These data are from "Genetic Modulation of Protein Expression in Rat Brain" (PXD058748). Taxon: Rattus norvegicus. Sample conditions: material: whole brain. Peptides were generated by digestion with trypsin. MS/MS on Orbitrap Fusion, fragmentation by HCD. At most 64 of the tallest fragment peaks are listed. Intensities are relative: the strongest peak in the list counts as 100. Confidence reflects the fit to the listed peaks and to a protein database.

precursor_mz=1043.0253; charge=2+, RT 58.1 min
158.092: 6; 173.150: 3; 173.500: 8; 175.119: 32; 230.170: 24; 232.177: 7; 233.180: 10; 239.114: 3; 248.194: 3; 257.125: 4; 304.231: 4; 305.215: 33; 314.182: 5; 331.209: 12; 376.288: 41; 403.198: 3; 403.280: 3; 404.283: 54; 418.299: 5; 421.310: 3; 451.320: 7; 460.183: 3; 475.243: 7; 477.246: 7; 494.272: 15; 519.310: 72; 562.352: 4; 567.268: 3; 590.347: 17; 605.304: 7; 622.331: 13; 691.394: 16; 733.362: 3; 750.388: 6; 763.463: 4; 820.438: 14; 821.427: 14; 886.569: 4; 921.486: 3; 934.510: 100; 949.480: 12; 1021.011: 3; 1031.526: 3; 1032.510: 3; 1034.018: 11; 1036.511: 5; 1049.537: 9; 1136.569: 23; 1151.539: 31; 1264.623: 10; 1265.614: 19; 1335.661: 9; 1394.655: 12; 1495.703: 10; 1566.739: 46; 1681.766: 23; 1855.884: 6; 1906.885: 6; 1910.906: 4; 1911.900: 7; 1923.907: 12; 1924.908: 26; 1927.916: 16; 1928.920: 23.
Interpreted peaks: 175.119 y(1) +R, 331.209 y(3) +GV, 494.272 y(4) +Y, 622.331 y(5) +Q, 750.388 y(6) +Q, 821.427 y(7) +A, 934.510 y(8) +L, 1049.537 y(9) +D, 1136.569 y(10) +S, 1265.614 y(11) +E, 1394.655 y(12) +E, 1495.703 y(13) +T, 1566.739 y(14) +A, 1681.766 y(15) +D, 404.283 b(1) +[TMTpro]-V, 519.310 b(2) +D, 590.347 b(3) +A, 691.394 b(4) +T, 820.438 b(5) +E, 949.480 b(6) +E, 1036.511 b(7) +S, 1151.539 b(8) +D, 1264.623 b(9) +L, 1335.661 b(10) +A, 158.092 y(1)-NH3, 314.182 y(3)-NH3, 477.246 y(4)-NH3, 605.304 y(5)-NH3, 733.362 y(6)-NH3, 1031.526 y(9)-H2O, 1032.510 y(9)-NH3, 376.288 a(1), 562.352 a(3), 921.486 a(6), 1034.018 p-H2O++, 257.125 int. QQ, 305.215 cleaved tag
Putative IDs:
1) [TMTpro]-VDATEESDLAQQYGVR | 0.99
Error: +0.7 ppm
Share of listed intensity explained: 77%
Bonds covered: 14 of 15
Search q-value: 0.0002
Protein match: Protein disulfide-isomerase (P4hb, P04785)
Measured neutral mass: 2084.036 Da
Residues whose order the peaks leave open: G14-V15